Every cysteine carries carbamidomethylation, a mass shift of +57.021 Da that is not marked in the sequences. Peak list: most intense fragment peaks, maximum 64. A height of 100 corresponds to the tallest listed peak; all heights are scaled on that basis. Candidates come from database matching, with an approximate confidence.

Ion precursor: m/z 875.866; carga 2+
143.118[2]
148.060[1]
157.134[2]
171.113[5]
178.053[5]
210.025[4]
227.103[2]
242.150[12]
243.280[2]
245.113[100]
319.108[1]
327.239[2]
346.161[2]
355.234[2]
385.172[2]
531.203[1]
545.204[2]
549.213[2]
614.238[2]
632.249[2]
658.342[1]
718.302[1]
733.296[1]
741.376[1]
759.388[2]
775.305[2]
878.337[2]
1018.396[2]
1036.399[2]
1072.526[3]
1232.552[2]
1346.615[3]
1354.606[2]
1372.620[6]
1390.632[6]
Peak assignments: 148.060 -> y1, 245.113 -> y2, 346.161 -> y3, 171.113 -> b2, 242.150 -> b3, 355.234 -> b4, 658.342 -> b7, 759.388 -> b8, 227.103 -> y2-H2O, 385.172 -> y4-H2O, 545.204 -> y5-H2O, 741.376 -> b8-H2O, 143.118 -> a2, 327.239 -> a4, 319.108 -> internal CGT
Proposed sequence: GIAISDTTTT[Phospho]FCGTPE (45%) or GIAISDTTT[Phospho]TFCGTPE (40%) or GIAISDTTTTFCGT[Phospho]PE (10%)
Too few site-determining ions to place the modification firmly.
Source protein: Serine/threonine-protein kinase Sgk3 (SGK3, Q96BR1)
Position in protein: 311-326

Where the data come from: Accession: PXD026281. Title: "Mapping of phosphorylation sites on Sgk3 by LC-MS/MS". The sample originates from Homo sapiens. Sample conditions: strain: Sf9 insect cells (expression host); material: purified recombinant Sgk3 protein; extract: GluC digest. Enzymatic digestion was performed using Glu-C. The instrument in this experiment was Q Exactive. The software merged each recognised isotope cluster into one peak at charge 1.